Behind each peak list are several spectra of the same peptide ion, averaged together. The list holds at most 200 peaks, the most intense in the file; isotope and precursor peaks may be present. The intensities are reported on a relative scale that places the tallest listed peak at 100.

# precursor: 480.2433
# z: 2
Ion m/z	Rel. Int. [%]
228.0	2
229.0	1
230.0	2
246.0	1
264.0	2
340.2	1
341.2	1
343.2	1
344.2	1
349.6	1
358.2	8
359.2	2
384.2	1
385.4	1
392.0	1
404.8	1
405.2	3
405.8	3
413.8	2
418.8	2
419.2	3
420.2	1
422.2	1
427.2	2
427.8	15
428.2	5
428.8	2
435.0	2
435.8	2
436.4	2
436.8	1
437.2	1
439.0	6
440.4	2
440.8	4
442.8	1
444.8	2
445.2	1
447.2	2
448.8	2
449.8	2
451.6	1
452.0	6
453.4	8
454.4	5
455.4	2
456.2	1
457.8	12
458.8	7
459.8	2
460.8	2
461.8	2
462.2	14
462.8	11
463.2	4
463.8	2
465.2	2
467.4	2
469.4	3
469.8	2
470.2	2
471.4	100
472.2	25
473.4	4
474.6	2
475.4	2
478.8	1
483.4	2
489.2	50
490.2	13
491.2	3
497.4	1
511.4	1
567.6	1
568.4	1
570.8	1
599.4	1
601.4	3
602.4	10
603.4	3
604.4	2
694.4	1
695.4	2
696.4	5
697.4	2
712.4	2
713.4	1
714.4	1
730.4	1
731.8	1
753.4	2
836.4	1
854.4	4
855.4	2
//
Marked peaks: 489.2 [y_5]; 602.4 [y_6]; 230.0 [b_2]; 358.2 [b_4]; 696.4 [b_7]; 854.4 [b_9]; 453.4 [b_5-H2O]; 471.4 [prec-H2O(2+)]; 359.2 [b_4 iso1]; 490.2 [y_5 iso1]; 603.4 [y_6 iso1]; 697.4 [b_7 iso1]; 855.4 [b_9 iso1]
Top candidate: TQGALPQGTS
Assignment confidence: almost certain, 99%
Backbone bonds with an ion: 5 of 9

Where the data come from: Source species: Danio rerio. Fragmentation: CID. The fragment scans are low resolution (about ±0.5 m/z).